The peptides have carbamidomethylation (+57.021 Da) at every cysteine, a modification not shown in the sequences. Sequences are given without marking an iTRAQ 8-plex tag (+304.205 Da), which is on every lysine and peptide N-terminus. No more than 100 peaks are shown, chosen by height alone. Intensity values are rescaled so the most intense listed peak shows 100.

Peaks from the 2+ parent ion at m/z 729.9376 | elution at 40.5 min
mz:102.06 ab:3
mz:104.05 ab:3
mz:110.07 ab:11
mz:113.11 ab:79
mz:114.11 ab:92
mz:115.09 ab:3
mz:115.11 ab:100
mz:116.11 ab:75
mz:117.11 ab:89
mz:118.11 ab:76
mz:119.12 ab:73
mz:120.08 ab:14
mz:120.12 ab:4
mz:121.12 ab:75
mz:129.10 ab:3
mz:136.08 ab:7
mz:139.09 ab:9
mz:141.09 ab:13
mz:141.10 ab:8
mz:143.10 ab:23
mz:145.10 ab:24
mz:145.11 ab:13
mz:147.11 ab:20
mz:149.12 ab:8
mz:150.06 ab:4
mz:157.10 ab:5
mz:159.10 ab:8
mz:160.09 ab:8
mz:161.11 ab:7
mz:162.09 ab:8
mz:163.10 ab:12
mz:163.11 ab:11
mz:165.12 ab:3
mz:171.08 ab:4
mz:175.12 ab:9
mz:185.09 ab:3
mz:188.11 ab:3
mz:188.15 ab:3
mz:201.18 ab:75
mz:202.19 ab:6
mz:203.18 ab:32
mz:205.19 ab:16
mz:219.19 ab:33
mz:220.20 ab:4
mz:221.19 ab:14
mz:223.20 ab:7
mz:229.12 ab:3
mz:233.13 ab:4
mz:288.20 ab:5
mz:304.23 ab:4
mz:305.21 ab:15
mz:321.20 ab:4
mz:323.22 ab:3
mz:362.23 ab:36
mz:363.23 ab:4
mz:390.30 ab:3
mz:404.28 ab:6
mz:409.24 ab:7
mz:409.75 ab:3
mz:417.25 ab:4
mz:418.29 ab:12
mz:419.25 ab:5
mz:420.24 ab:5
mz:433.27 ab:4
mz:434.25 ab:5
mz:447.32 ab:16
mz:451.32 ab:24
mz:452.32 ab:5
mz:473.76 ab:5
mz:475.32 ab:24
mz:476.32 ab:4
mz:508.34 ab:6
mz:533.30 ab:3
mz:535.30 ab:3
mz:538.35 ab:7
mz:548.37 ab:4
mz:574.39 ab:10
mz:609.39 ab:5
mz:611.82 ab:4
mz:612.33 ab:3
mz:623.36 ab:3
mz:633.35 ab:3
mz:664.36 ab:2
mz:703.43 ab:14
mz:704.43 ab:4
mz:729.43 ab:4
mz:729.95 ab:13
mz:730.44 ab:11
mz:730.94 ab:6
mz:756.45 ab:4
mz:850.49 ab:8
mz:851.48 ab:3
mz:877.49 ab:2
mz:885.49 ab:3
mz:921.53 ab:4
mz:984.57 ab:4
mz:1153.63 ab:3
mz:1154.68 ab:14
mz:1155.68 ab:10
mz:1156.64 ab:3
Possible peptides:
1) GIVEFASK (prob. 99%)
Mods: only the fixed ones
Chemical formula: C53[13C]14H111N15[15N]2O18
Calculated mass: 1457.8703 Da
Backbone bonds with an ion: 7 of 7
Protein match: Splicing factor, proline- and glutamine-rich (SFPQ, P23246)
Location: 414-421
Species: Homo sapiens
Measured neutral mass: 1457.861 Da
Order not fixed by the main ion series: none
Ion assignments: 102.06 imm. E; 113.11 reporter; 114.11 reporter; 115.11 reporter; 116.11 reporter; 117.11 reporter; 118.11 reporter; 119.12 reporter; 120.12 reporter; 121.12 reporter; 305.21 tag ion; 362.23 b1; 363.23 b1 iso1; 434.25 y5-H2O++; 447.32 a2; 451.32 y1; 452.32 y1 iso1; 475.32 b2; 476.32 b2 iso1; 538.35 y2; 574.39 b3; 609.39 y3; 703.43 b4; 704.43 b4 iso1; 756.45 y4; 850.49 b5; 885.49 y5; 921.53 b6; 984.57 y6

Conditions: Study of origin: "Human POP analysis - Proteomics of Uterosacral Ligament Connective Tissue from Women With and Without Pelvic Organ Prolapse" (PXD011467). Organism(s): Homo sapiens. Sample conditions: material: uterosacral ligament connective tissue. Proteolysis: trypsin. Measured on Q Exactive.